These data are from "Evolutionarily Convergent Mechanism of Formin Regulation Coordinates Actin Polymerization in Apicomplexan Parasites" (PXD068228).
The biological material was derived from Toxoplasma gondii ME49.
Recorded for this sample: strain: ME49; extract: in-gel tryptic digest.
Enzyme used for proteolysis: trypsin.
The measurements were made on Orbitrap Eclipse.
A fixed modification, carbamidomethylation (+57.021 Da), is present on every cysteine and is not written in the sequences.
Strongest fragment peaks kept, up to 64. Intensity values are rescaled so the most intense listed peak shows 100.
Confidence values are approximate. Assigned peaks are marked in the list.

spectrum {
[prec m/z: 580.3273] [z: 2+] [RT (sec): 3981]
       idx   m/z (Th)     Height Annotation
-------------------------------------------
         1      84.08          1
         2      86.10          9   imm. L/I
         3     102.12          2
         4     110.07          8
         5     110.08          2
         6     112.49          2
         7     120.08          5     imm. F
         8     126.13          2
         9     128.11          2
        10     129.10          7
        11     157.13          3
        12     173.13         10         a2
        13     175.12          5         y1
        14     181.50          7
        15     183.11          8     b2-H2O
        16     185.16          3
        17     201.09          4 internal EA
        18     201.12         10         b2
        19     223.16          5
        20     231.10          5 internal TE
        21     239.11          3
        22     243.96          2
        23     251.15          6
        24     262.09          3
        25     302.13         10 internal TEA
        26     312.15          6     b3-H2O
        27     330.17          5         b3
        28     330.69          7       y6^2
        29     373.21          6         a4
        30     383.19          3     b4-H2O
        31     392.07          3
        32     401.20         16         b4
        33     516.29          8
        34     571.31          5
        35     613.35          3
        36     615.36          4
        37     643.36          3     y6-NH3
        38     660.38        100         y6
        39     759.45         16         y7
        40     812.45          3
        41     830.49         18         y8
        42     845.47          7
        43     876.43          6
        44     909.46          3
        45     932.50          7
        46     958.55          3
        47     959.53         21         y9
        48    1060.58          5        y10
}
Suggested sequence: VTEAVPFGLAR (99%)
Modifications: none; Chemical formula: C53H86N14O15; Precursor mass error: +0.3 ppm; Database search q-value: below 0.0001; Order not fixed by the main ion series: P6-A10